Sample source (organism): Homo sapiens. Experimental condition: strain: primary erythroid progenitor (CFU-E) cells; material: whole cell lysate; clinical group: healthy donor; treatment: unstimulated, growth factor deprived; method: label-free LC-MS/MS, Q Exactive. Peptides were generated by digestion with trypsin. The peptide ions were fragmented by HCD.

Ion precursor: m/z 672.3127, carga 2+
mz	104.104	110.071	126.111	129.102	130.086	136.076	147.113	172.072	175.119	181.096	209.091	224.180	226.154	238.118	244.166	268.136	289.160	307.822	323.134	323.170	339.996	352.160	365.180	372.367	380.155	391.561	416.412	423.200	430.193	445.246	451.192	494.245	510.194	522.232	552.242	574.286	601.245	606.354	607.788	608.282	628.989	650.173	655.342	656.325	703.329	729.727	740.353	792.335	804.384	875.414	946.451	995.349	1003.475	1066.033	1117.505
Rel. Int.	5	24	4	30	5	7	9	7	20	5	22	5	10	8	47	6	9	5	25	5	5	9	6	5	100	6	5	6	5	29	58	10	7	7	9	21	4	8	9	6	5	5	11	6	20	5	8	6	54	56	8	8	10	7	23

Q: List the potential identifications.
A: EPGGGAATEEGVNR
Match confidence: high, 99%

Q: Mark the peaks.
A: 380.155: b5-H2O, 451.192: b6-H2O, 875.414: y8, 804.384: y7, 445.246: y4, 323.134: b4-H2O, 1117.505: y12, 209.091: b2-H2O, 574.286: y5, 175.119: y1, 703.329: y6, 1003.475: y10, 289.160: y2, 607.788: y13^2, 946.451: y9, 522.232: b7-H2O, 172.072: int. GGG

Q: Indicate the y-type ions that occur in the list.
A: y1, y2, y4, y5, y6, y7, y8, y9, y10, y12 and y13.

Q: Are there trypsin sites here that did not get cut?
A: No.

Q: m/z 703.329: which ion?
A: The ion at m/z 703.329 is y6, corresponding to the last 6 residues (EEGVNR), charge 1+.

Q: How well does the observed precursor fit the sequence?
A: Calculated m/z: 672.3129; error: -0.4 ppm.